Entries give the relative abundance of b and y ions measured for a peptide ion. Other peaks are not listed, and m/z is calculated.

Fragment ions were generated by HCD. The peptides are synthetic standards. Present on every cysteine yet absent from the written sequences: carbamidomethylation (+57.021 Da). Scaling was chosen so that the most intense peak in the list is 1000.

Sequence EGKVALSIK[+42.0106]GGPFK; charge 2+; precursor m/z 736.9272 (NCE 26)
147.113 | 60 y1
315.166 | 180 b3
391.234 | 60 y3
414.235 | 360 b4
448.255 | 60 y4
485.272 | 210 b5
505.277 | 250 y5
598.356 | 200 b6
643.895 | 200 y12++
672.406 | 140 y13++
675.382 | 220 y6
685.388 | 50 b7
788.466 | 160 y7
798.472 | 50 b8
875.499 | 780 y8
968.578 | 90 b9
988.583 | 590 y9
1059.620 | 1000 y10
1082.620 | 40 b11
1158.688 | 500 y11
1179.673 | 20 b12
1326.742 | 50 b13

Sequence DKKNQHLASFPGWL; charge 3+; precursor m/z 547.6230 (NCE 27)
132.102 | 320 y1
244.129 | 10 b2
318.181 | 100 y2
432.738 | 20 b7++
468.257 | 20 b8++
472.255 | 50 y4
511.773 | 30 b9++
585.307 | 320 b10++
633.833 | 60 b11++
662.344 | 1000 b12++
755.383 | 310 b13++
864.469 | 10 b7
935.506 | 10 b8
1169.606 | 30 b10
1323.680 | 20 b12

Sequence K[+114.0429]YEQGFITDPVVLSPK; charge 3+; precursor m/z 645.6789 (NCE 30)
136.074 | 30 Y immonium
147.113 | 30 y1
244.166 | 140 y2
331.198 | 210 y3
332.158 | 10 b4++
360.669 | 30 b5++
370.239 | 570 y7++
406.208 | 70 b2
427.753 | 40 y8++
434.203 | 70 b6++
444.282 | 120 y4
490.745 | 10 b7++
534.819 | 10 y10++
535.251 | 90 b3
541.269 | 100 b8++
543.350 | 240 y5
598.783 | 20 b9++
642.419 | 110 y6
647.309 | 20 b10++
663.310 | 90 b4
720.331 | 410 b5
739.471 | 1000 y7
854.498 | 370 y8
867.400 | 810 b6
955.546 | 670 y9
980.484 | 140 b7
1068.630 | 130 y10
1081.531 | 20 b8
1196.558 | 40 b9

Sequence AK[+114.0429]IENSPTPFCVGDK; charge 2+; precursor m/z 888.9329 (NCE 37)
147.113 | 140 y1
262.140 | 60 y2
314.182 | 240 b2
319.161 | 360 y3
418.230 | 260 y4
427.266 | 170 b3
556.309 | 40 b4
578.260 | 460 y5
725.329 | 100 y6
757.384 | 20 b6
822.381 | 1000 y7
923.429 | 80 y8
1020.482 | 290 y9
1107.514 | 130 y10
1221.557 | 70 y11
1350.599 | 50 y12
1463.683 | 40 y13

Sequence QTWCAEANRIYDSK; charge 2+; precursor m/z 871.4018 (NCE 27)
147.113 | 98 y1
230.114 | 122 b2
234.145 | 1000 y2
349.172 | 171 y3
416.193 | 122 b3
512.235 | 195 y4
625.319 | 49 y5
663.809 | 98 y11++
754.833 | 24 b12++
756.849 | 463 y12++
781.420 | 49 y6
798.349 | 171 b13++
807.372 | 146 y13++
895.463 | 122 y7
966.500 | 219 y8
1095.543 | 171 y9
1117.484 | 24 b9
1166.580 | 219 y10
1230.568 | 73 b10
1326.611 | 219 y11
1393.632 | 73 b11
1508.659 | 293 b12
1512.690 | 73 y12

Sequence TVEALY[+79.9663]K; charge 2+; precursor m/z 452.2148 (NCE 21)
147.113 | 20 y1
201.123 | 490 b2
330.166 | 60 b3
352.157 | 20 y5++
390.142 | 60 y2
401.203 | 20 b4
401.691 | 40 y6++
503.227 | 80 y3
574.264 | 200 y4
703.306 | 1000 y5
802.375 | 30 y6

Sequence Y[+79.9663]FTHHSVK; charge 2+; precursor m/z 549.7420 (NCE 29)
147.113 | 1000 y1
246.181 | 80 y2
333.213 | 270 y3
354.693 | 260 y6++
391.105 | 100 b2
427.155 | 280 b6++
428.227 | 200 y7++
470.272 | 390 y4
476.689 | 70 b7++
607.331 | 300 y5
629.212 | 110 b4
708.379 | 590 y6
766.271 | 360 b5
853.303 | 290 b6
952.371 | 280 b7

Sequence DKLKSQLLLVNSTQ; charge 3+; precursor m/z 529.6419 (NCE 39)
147.076 | 1000 y1
244.129 | 90 b2
248.124 | 160 y2
357.213 | 90 b3
407.245 | 70 b7++
463.787 | 170 b8++
485.308 | 50 b4
520.329 | 120 b9++
569.863 | 20 b10++
572.340 | 10 b5
700.399 | 40 b6
813.483 | 110 b7
926.567 | 160 b8
1039.651 | 110 b9
1138.719 | 20 b10

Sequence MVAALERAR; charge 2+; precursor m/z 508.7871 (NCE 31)
175.119 | 1000 y1
231.116 | 700 b2
246.156 | 300 y2
302.153 | 350 b3
373.190 | 175 b4
393.733 | 425 y7++
402.257 | 375 y3
443.267 | 350 y8++
486.274 | 75 b5
531.300 | 125 y4
615.317 | 100 b6
644.384 | 250 y5
715.421 | 250 y6
771.418 | 125 b7
786.458 | 625 y7
842.455 | 225 b8

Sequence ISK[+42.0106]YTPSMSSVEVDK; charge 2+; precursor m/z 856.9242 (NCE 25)
147.113 | 10 y1
262.140 | 60 y2
361.208 | 40 y3
371.229 | 180 b3
490.251 | 60 y4
534.292 | 110 b4
635.340 | 110 b5
676.351 | 20 y6
756.866 | 150 y13++
763.383 | 60 y7
800.382 | 80 y14++
894.424 | 30 y8
981.456 | 40 y9
1078.509 | 1000 y10
1179.556 | 440 y11
1342.620 | 330 y12
1451.709 | 10 b13
1512.725 | 10 y13

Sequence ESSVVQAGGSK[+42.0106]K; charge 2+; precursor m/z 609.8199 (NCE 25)
147.113 | 320 y1
217.082 | 90 b2
304.114 | 80 b3
403.182 | 190 b4
408.732 | 160 y8++
461.272 | 70 y4
502.251 | 200 b5
518.293 | 720 y5
589.330 | 670 y6
701.346 | 80 b7
717.389 | 1000 y7
816.457 | 930 y8
1002.558 | 80 y10
1072.527 | 60 b11